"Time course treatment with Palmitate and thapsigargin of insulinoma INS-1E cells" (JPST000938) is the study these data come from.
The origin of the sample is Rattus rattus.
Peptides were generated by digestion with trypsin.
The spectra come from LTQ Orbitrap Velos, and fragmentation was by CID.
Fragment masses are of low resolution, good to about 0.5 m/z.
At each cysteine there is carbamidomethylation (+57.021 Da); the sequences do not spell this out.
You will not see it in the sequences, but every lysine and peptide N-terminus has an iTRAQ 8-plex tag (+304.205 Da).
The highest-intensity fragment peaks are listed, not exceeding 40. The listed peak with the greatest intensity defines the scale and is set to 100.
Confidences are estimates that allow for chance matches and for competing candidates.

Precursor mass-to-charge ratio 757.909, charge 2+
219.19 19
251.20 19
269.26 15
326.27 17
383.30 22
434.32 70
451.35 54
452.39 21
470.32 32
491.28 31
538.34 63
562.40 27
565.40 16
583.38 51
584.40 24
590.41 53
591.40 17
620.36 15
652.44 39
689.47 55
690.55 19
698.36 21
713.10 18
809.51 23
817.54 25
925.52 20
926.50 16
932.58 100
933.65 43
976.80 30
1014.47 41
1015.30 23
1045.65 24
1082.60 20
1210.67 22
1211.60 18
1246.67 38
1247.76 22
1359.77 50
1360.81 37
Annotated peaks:
269.26 → y(2)
326.27 → y(3)
383.30 → y(4)
470.32 → y(5)
583.38 → y(6)
698.36 → y(7)
925.52 → y(9)
434.32 → b(1)
491.28 → b(2)
590.41 → b(3)
689.47 → b(4)
817.54 → b(5)
932.58 → b(6)
1045.65 → b(7)
1246.67 → b(10)
1359.77 → b(11)
251.20 → y(2)-H2O
565.40 → y(6)-H2O
809.51 → y(8)-NH3
562.40 → a(3)
584.40 → y(6) 13C
591.40 → b(3) 13C
690.55 → b(4) 13C
933.65 → b(6) 13C
1247.76 → b(10) 13C
1360.81 → b(11) 13C
Peptide candidates:
1) EGVVQDLSGGIH: 99%
Elemental formula: C58[13C]7H107N18[15N]O22
Calculated monoisotopic mass: 1513.8043 Da
Bonds covered: 11 of 11
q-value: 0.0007